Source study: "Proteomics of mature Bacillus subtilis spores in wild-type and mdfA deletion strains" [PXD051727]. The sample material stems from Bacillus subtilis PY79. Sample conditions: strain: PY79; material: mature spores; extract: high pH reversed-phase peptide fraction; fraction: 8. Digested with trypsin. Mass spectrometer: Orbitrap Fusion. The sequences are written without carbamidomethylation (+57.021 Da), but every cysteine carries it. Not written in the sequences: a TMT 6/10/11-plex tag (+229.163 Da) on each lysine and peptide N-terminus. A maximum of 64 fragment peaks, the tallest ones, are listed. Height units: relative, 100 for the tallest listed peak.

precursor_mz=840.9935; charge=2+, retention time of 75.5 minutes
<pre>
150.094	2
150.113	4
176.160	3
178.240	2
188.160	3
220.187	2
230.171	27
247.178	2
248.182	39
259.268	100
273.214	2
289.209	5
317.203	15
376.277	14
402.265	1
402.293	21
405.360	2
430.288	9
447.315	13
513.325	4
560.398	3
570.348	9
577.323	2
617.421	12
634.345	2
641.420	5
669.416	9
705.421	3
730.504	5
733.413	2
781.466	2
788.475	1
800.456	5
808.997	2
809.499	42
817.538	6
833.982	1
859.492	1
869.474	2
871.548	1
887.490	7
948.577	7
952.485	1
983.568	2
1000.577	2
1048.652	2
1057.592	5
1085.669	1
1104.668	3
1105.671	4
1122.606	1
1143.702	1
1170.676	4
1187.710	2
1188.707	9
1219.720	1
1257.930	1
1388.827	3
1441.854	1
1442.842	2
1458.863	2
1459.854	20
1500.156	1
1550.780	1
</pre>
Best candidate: SIM(ox)GVMSLGIAK 99%
Theoretical neutral mass: 1679.9720 Da; Precursor error: +0.3 ppm; Backbone bonds with an ion: 11 of 11; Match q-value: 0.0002; Taxon: Bacillus subtilis; Measured neutral mass: 1679.972 Da
Explained peaks: 376.28: y1, 447.32: y2, 560.40: y3, 617.42: y4, 730.50: y5, 817.54: y6, 948.58: y7, 1104.67: y9, 317.20: b1, 430.29: b2, 577.32: b3, 634.35: b4, 733.41: b5, 1187.71: y10-CH4SO, 513.33: b3-CH4SO, 570.35: b4-CH4SO, 669.42: b5-CH4SO, 800.46: b6-CH4SO, 887.49: b7-CH4SO, 1000.58: b8-CH4SO, 1057.59: b9-CH4SO, 1170.68: b10-CH4SO, 289.21: a1, 402.29: a2, 705.42: a5, 809.00: p-CH4SO 2+, 230.17: intact tag, 1105.67: y9 isotope